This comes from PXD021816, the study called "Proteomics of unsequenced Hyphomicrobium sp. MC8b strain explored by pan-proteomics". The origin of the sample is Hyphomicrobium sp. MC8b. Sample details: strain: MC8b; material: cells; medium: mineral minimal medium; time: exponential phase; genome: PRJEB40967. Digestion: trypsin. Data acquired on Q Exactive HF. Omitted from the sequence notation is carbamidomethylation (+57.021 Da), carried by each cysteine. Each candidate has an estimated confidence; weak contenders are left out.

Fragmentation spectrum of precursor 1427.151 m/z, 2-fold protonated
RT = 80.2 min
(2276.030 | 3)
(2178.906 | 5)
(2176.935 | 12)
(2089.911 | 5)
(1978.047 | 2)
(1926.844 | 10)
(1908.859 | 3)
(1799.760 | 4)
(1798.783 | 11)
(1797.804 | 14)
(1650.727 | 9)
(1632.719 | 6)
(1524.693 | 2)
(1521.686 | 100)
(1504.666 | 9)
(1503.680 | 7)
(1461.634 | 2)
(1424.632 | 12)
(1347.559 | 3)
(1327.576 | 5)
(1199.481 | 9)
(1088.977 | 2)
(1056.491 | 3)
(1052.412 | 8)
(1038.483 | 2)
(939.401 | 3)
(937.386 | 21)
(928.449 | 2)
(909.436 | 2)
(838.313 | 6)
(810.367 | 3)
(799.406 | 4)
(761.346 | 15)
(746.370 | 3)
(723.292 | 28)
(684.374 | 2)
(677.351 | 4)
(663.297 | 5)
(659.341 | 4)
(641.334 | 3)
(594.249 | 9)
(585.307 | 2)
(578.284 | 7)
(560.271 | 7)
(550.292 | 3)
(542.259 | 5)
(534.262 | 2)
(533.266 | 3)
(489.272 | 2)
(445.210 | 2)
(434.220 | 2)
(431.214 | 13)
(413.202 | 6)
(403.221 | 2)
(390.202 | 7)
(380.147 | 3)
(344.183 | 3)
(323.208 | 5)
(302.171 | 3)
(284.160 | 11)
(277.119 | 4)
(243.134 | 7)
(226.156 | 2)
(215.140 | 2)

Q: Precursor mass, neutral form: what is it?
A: The m/z less the proton mass (1.00728), all multiplied by 2, is 2852.287 Da.

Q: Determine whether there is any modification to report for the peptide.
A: No reportable modification.

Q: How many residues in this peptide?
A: Number of residues: 23.

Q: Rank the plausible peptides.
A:
1) STLEFVSYEFEPPKFDVDECMQR: fairly high, 90%

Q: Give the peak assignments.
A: 215.140 is internal TL, 226.156 is internal PK, 243.134 is internal LE, 277.119 is internal EF, 284.160 is b3-H2O, 302.171 is b3, 323.208 is internal PPK, 344.183 is internal TLE, 380.147 is internal SYE, 390.202 is internal LEF, 403.221 is a4, 413.202 is b4-H2O, 431.214 is b4, 434.220 is y3, 489.272 is internal LEFV, 560.271 is b5-H2O, 578.284 is b5, 585.307 is internal PPKFD, 594.249 is y4, 659.341 is b6-H2O, 677.351 is b6, 684.374 is internal PPKFDV, 723.292 is y5, 746.370 is b7-H2O, 761.346 is y12 2+, 838.313 is y6, 909.436 is b8-H2O, 937.386 is y7, 1038.483 is b9-H2O, 1052.412 is y8, 1056.491 is b9, 1088.977 is y17 2+, 1199.481 is y9, 1327.576 is y10, 1424.632 is y11, 1503.680 is y12-H2O, 1504.666 is y12-NH3, 1521.686 is y12, 1632.719 is y13-H2O, 1650.727 is y13, 1797.804 is y14, 1926.844 is y15, 2089.911 is y16, 2176.935 is y17

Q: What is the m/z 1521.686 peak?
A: m/z 1521.686 is y12: the last 12 residues (PPKFDVDECMQR), charge 1+.

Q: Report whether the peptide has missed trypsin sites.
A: 1 skipped, after K14.

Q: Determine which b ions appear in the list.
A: b3, b4, b5, b6 and b9.

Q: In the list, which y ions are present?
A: y3, y4, y5, y6, y7, y8, y9, y10, y11, y12, y13, y14, y15, y16 and y17.